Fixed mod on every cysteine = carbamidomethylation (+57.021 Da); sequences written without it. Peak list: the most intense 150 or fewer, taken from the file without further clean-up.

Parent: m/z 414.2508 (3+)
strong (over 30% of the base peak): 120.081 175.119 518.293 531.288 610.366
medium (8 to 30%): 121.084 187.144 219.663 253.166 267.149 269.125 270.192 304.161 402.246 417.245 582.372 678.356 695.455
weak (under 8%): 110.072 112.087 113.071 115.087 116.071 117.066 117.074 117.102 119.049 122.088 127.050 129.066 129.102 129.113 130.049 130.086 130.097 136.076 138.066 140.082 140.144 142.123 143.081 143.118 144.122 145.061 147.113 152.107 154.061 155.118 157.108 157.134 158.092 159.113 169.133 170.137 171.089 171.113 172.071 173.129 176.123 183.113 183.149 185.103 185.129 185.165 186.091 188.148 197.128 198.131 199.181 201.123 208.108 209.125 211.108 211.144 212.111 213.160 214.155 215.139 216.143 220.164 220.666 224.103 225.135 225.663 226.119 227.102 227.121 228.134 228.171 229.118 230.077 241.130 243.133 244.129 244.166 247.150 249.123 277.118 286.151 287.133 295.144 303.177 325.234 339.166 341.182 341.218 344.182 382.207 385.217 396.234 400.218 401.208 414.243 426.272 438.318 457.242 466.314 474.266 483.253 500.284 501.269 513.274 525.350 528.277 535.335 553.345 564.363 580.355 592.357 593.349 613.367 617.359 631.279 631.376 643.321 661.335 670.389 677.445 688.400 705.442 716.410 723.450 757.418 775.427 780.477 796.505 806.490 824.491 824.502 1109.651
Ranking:
1. IRPVSGITLER, 99%
Matched intensity: 58%; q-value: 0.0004; Neutral mass: 1239.731 Da; Order not fixed by the main ion series: I1-R2, P3-V4
Annotated peaks: 175.119 -> y1 +R, 304.161 -> y2 +E, 417.245 -> y3 +L, 209.125 -> y3++, 518.293 -> y4 +T, 631.376 -> y5 +I, 688.400 -> y6 +G, 775.427 -> y7 +S, 270.192 -> b2 +IR, 466.314 -> b4 +PV, 553.345 -> b5 +S, 610.366 -> b6 +G, 723.450 -> b7 +I, 824.502 -> b8 +T, 157.108 -> y1-H2O, 158.092 -> y1-NH3, 286.151 -> y2-H2O, 287.133 -> y2-NH3, 400.218 -> y3-NH3, 500.284 -> y4-H2O, 501.269 -> y4-NH3, 613.367 -> y5-H2O, 670.389 -> y6-H2O, 757.418 -> y7-H2O, 1109.651 -> y10-H2O, 253.166 -> b2-NH3, 535.335 -> b5-H2O, 592.357 -> b6-H2O, 705.442 -> b7-H2O, 806.490 -> b8-H2O, 438.318 -> a4, 525.350 -> a5, 582.372 -> a6, 695.455 -> a7, 796.505 -> a8, 117.066 -> internal-SG-CO, 127.050 -> internal-SG-H2O, 143.118 -> internal-GI-CO, 145.061 -> internal-SG, 169.133 -> internal-PV-CO, 171.113 -> internal-GI, 187.144 -> internal-IT-CO, 197.128 -> internal-PV, 215.139 -> internal-IT, 226.119 -> internal-VSG-H2O, 243.133 -> internal-LE, 244.129 -> internal-VSG, 341.182 -> internal-PVSG, 344.182 -> internal-TLE, 112.087 -> imm(R-NH3), 129.113 -> imm(R), 144.122 -> internal-GI-CO isotope, 170.137 -> internal-PV-CO isotope, 176.123 -> y1 isotope, 188.148 -> internal-IT-CO isotope, 198.131 -> internal-PV isotope, 216.143 -> internal-IT isotope, 227.121 -> internal-VSG-H2O isotope

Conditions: Species listed for the study: Spodoptera frugiperda and Trichoplusia ni. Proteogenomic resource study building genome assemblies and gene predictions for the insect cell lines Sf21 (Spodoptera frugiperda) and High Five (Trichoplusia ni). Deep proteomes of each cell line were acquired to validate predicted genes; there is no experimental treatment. Experimental condition: strain: Sf21; material: cells; extract: tryptic peptides, high pH reversed-phase prefractionated; method: MaxQuant Andromeda peak list, HCD FTMS. Proteolysis: trypsin. Peaks come from MaxQuant's processed lists, in which most multiply charged fragments are given as 1+.